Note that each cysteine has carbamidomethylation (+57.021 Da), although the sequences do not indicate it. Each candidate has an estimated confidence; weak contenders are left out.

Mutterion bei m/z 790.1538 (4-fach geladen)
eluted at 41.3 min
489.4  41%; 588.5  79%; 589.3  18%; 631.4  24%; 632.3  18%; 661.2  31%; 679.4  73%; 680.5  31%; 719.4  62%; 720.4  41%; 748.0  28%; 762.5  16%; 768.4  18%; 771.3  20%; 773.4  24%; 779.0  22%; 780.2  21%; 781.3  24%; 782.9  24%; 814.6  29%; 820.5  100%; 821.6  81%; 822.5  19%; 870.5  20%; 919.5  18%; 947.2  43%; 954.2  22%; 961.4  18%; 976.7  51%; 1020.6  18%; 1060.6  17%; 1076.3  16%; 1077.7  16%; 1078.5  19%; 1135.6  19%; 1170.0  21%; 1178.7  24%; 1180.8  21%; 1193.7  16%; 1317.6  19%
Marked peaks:
y4	489.4
y5	588.5
b6	679.4
b6 iso1	680.5
y6	719.4
y7	820.5
y8	919.5
b16 2+	947.2
y9	976.7
y18 2+	1020.6
y10-NH3	1060.6
y10	1077.7
b21 2+	1170.0
y11	1178.7
Sequence: GIKENHPDVQINLHCHSTTGVTMVTLQK
Confidence: strong, 90%
Mods: only the fixed ones; Elemental formula: C134H221N41O43S2; Error: +1.7 ppm; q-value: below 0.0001; Source protein: Oxaloacetate decarboxylase (H641_04583, U1FCV3); Location: 193-220; Measured neutral mass: 3156.586 Da

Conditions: Sample: Cutibacterium granulosum DSM 20700. Digested with trypsin. Which instrument and fragmentation? Orbitrap Fusion Lumos and CID. Fragment tolerance: 0.5 m/z.